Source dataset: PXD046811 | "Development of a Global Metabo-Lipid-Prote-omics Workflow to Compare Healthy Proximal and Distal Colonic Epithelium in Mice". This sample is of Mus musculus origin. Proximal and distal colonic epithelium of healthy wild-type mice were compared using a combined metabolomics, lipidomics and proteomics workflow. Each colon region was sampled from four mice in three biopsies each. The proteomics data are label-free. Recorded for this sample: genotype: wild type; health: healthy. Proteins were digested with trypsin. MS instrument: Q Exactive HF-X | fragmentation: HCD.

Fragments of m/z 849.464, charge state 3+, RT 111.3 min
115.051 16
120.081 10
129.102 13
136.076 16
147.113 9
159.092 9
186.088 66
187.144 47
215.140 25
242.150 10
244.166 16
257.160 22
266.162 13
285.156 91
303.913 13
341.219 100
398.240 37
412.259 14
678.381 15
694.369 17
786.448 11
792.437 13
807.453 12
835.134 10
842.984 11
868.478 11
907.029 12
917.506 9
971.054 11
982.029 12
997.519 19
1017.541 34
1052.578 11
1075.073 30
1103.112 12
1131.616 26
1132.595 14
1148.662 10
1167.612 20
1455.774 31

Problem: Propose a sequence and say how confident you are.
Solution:
1. (carb)-AAVLWELHKPFTIEDIEVAPPK [probable]

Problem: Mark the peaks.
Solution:
b1: 115.051
imm F: 120.081
y1-H2O: 129.102
y1: 147.113
imm W: 159.092
b2: 186.088
TI-CO internal: 187.144
TI internal: 215.140
y2: 244.166
a3: 257.160
HK internal: 266.162
b3: 285.156
y3: 341.219
b4: 398.240
y4: 412.259
y14 2+: 792.437
y8: 868.478
y16 2+: 917.506
y17 2+: 982.029
y9: 997.519
y18 2+: 1075.073
y19 2+: 1131.616
y13: 1455.774